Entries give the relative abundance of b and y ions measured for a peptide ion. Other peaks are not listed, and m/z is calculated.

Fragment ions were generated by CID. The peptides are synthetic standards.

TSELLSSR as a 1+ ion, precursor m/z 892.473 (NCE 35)
Masse 262.151, Int. 1 (y(2)) / Masse 318.130, Int. 6 (b(3)) / Masse 349.183, Int. 5 (y(3)) / Masse 431.214, Int. 12 (b(4)) / Masse 462.267, Int. 5 (y(4)) / Masse 544.298, Int. 7 (b(5)) / Masse 575.351, Int. 100 (y(5)) / Masse 631.330, Int. 2 (b(6)) / Masse 704.394, Int. 8 (y(6)) / Masse 718.362, Int. 2 (b(7))
Masse 791.426, Int. 6 (y(7))

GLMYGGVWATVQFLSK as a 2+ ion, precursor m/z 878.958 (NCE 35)
Masse 302.153, Int. 3 (b(3)) / Masse 347.229, Int. 3 (y(3)) / Masse 465.217, Int. 4 (b(4)) / Masse 494.297, Int. 15 (y(4)) / Masse 522.238, Int. 3 (b(5)) / Masse 579.260, Int. 6 (b(6)) / Masse 589.832, Int. 2 (y(10)^2) / Masse 622.356, Int. 22 (y(5)) / Masse 646.854, Int. 2 (y(12)^2) / Masse 678.328, Int. 29 (b(7))
Masse 721.424, Int. 13 (y(6)) / Masse 728.385, Int. 17 (y(13)^2) / Masse 793.905, Int. 19 (y(14)^2) / Masse 822.472, Int. 36 (y(7)) / Masse 850.447, Int. 25 (y(15)^2) / Masse 864.407, Int. 26 (b(8)) / Masse 893.509, Int. 40 (y(8)) / Masse 935.444, Int. 16 (b(9)) / Masse 1036.492, Int. 8 (b(10)) / Masse 1079.588, Int. 100 (y(9))
Masse 1135.560, Int. 10 (b(11)) / Masse 1178.657, Int. 10 (y(10)) / Masse 1235.678, Int. 13 (y(11)) / Masse 1263.619, Int. 11 (b(12)) / Masse 1292.700, Int. 24 (y(12)) / Masse 1410.688, Int. 5 (b(13)) / Masse 1455.763, Int. 8 (y(13)) / Masse 1523.771, Int. 12 (b(14)) / Masse 1610.804, Int. 3 (b(15))

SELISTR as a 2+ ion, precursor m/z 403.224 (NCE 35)
Masse 217.082, Int. 54 (b(2)) / Masse 276.167, Int. 4 (y(2)) / Masse 295.187, Int. 7 (y(5)^2) / Masse 330.166, Int. 38 (b(3)) / Masse 363.199, Int. 53 (y(3)) / Masse 443.250, Int. 27 (b(4)) / Masse 476.283, Int. 57 (y(4)) / Masse 530.282, Int. 2 (b(5)) / Masse 589.367, Int. 100 (y(5))

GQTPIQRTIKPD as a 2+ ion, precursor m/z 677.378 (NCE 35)
Masse 231.098, Int. 31 (y(2)) / Masse 287.135, Int. 5 (b(3)) / Masse 359.193, Int. 15 (y(3)) / Masse 384.188, Int. 1 (b(4)) / Masse 429.246, Int. 4 (y(7)^2) / Masse 441.743, Int. 1 (b(8)^2) / Masse 472.277, Int. 2 (y(4)) / Masse 485.788, Int. 2 (y(8)^2) / Masse 497.272, Int. 1 (b(5)) / Masse 498.285, Int. 7 (b(9)^2)
Masse 534.314, Int. 41 (y(9)^2) / Masse 562.333, Int. 15 (b(10)^2) / Masse 573.324, Int. 3 (y(5)) / Masse 584.838, Int. 23 (y(10)^2) / Masse 610.859, Int. 26 (b(11)^2) / Masse 625.330, Int. 4 (b(6)) / Masse 648.867, Int. 9 (y(11)^2) / Masse 729.425, Int. 7 (y(6)) / Masse 781.432, Int. 4 (b(7)) / Masse 857.484, Int. 4 (y(7))
Masse 882.479, Int. 7 (b(8)) / Masse 995.563, Int. 100 (b(9)) / Masse 1067.621, Int. 18 (y(9)) / Masse 1123.658, Int. 86 (b(10)) / Masse 1168.668, Int. 4 (y(10))

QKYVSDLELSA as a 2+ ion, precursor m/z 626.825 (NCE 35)
Masse 177.087, Int. 3 (y(2)) / Masse 290.171, Int. 14 (y(3)) / Masse 419.214, Int. 14 (y(4)) / Masse 420.224, Int. 7 (b(3)) / Masse 482.243, Int. 14 (b(8)^2) / Masse 519.293, Int. 28 (b(4)) / Masse 532.298, Int. 14 (y(5)) / Masse 538.785, Int. 59 (b(9)^2) / Masse 582.301, Int. 100 (b(10)^2) / Masse 606.325, Int. 10 (b(5))
Masse 721.352, Int. 7 (b(6)) / Masse 734.357, Int. 31 (y(7)) / Masse 833.425, Int. 3 (y(8)) / Masse 834.436, Int. 17 (b(7)) / Masse 963.478, Int. 38 (b(8)) / Masse 996.488, Int. 14 (y(9)) / Masse 1076.562, Int. 45 (b(9))

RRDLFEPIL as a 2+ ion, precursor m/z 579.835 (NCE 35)
Masse 245.186, Int. 15 (y(2)) / Masse 271.164, Int. 9 (b(4)^2) / Masse 313.210, Int. 12 (b(2)) / Masse 342.239, Int. 63 (y(3)) / Masse 344.698, Int. 18 (b(5)^2) / Masse 409.219, Int. 100 (b(6)^2) / Masse 428.236, Int. 29 (b(3)) / Masse 457.746, Int. 64 (b(7)^2) / Masse 471.281, Int. 8 (y(4)) / Masse 501.785, Int. 11 (y(8)^2)
Masse 514.288, Int. 84 (b(8)^2) / Masse 541.320, Int. 6 (b(4)) / Masse 618.350, Int. 3 (y(5)) / Masse 688.389, Int. 13 (b(5)) / Masse 731.434, Int. 15 (y(6)) / Masse 817.432, Int. 31 (b(6)) / Masse 846.461, Int. 1 (y(7)) / Masse 914.484, Int. 3 (b(7)) / Masse 1002.562, Int. 2 (y(8)) / Masse 1027.568, Int. 3 (b(8))

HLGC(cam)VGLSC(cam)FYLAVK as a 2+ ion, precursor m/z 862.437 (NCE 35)
Masse 246.181, Int. 1 (y(2)) / Masse 251.150, Int. 12 (b(2)) / Masse 308.172, Int. 2 (b(3)) / Masse 317.218, Int. 5 (y(3)) / Masse 430.302, Int. 7 (y(4)) / Masse 468.202, Int. 7 (b(4)) / Masse 566.257, Int. 3 (b(10)^2) / Masse 567.271, Int. 18 (b(5)) / Masse 579.305, Int. 1 (y(10)^2) / Masse 593.366, Int. 6 (y(5))
Masse 624.292, Int. 8 (b(6)) / Masse 647.789, Int. 13 (b(11)^2) / Masse 704.331, Int. 13 (b(12)^2) / Masse 708.854, Int. 3 (y(12)^2) / Masse 737.376, Int. 21 (b(7)) / Masse 739.850, Int. 11 (b(13)^2) / Masse 740.434, Int. 10 (y(6)) / Masse 789.384, Int. 4 (b(14)^2) / Masse 793.907, Int. 9 (y(14)^2) / Masse 824.408, Int. 9 (b(8))
Masse 900.465, Int. 11 (y(7)) / Masse 984.439, Int. 3 (b(9)) / Masse 987.497, Int. 34 (y(8)) / Masse 1100.581, Int. 12 (y(9)) / Masse 1131.507, Int. 11 (b(10)) / Masse 1157.602, Int. 65 (y(10)) / Masse 1256.671, Int. 19 (y(11)) / Masse 1294.571, Int. 16 (b(11)) / Masse 1407.655, Int. 17 (b(12)) / Masse 1416.701, Int. 11 (y(12))
Masse 1473.723, Int. 100 (y(13)) / Masse 1478.692, Int. 22 (b(13)) / Masse 1577.760, Int. 16 (b(14)) / Masse 1586.807, Int. 10 (y(14))

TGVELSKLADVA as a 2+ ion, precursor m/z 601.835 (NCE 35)
Masse 189.123, Int. 3 (y(2)) / Masse 258.145, Int. 6 (b(3)) / Masse 304.150, Int. 8 (y(3)) / Masse 358.203, Int. 3 (b(7)^2) / Masse 375.187, Int. 3 (y(4)) / Masse 387.187, Int. 8 (b(4)) / Masse 414.745, Int. 3 (b(8)^2) / Masse 450.263, Int. 5 (b(9)^2) / Masse 473.266, Int. 5 (y(9)^2) / Masse 488.271, Int. 14 (y(5))
Masse 500.271, Int. 26 (b(5)) / Masse 507.777, Int. 50 (b(10)^2) / Masse 522.800, Int. 9 (y(10)^2) / Masse 551.311, Int. 11 (y(11)^2) / Masse 557.311, Int. 100 (b(11)^2) / Masse 587.304, Int. 29 (b(6)) / Masse 616.366, Int. 11 (y(6)) / Masse 703.398, Int. 29 (y(7)) / Masse 715.398, Int. 9 (b(7)) / Masse 816.483, Int. 14 (y(8))
Masse 828.483, Int. 8 (b(8)) / Masse 899.520, Int. 32 (b(9)) / Masse 945.525, Int. 14 (y(9)) / Masse 1014.547, Int. 33 (b(10))

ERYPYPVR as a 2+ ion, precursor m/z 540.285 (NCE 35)
Masse 175.119, Int. 11 (y(1)) / Masse 267.655, Int. 3 (y(4)^2) / Masse 286.151, Int. 9 (b(2)) / Masse 316.182, Int. 2 (y(5)^2) / Masse 355.169, Int. 1 (b(5)^2) / Masse 371.240, Int. 9 (y(3)) / Masse 397.713, Int. 2 (y(6)^2) / Masse 403.695, Int. 4 (b(6)^2) / Masse 449.214, Int. 4 (b(3)) / Masse 453.229, Int. 2 (b(7)^2)
Masse 475.764, Int. 100 (y(7)^2) / Masse 534.303, Int. 2 (y(4)) / Masse 631.356, Int. 22 (y(5)) / Masse 709.330, Int. 13 (b(5)) / Masse 794.420, Int. 21 (y(6)) / Masse 905.452, Int. 18 (b(7))

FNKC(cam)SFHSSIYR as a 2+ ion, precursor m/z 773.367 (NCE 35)
Masse 262.119, Int. 5 (b(2)) / Masse 338.182, Int. 11 (y(2)) / Masse 390.214, Int. 6 (b(3)) / Masse 451.266, Int. 6 (y(3)) / Masse 498.749, Int. 2 (y(8)^2) / Masse 504.721, Int. 1 (b(8)^2) / Masse 538.298, Int. 26 (y(4)) / Masse 550.244, Int. 30 (b(4)) / Masse 578.764, Int. 19 (y(9)^2) / Masse 604.779, Int. 1 (b(10)^2)
Masse 625.330, Int. 67 (y(5)) / Masse 637.276, Int. 7 (b(5)) / Masse 642.811, Int. 100 (y(10)^2) / Masse 686.311, Int. 4 (b(11)^2) / Masse 699.833, Int. 21 (y(11)^2) / Masse 762.389, Int. 59 (y(6)) / Masse 784.345, Int. 7 (b(6)) / Masse 909.458, Int. 30 (y(7)) / Masse 921.404, Int. 36 (b(7)) / Masse 996.490, Int. 77 (y(8))
Masse 1008.436, Int. 13 (b(8)) / Masse 1095.468, Int. 5 (b(9)) / Masse 1156.520, Int. 90 (y(9)) / Masse 1208.552, Int. 9 (b(10)) / Masse 1284.615, Int. 8 (y(10)) / Masse 1371.615, Int. 12 (b(11))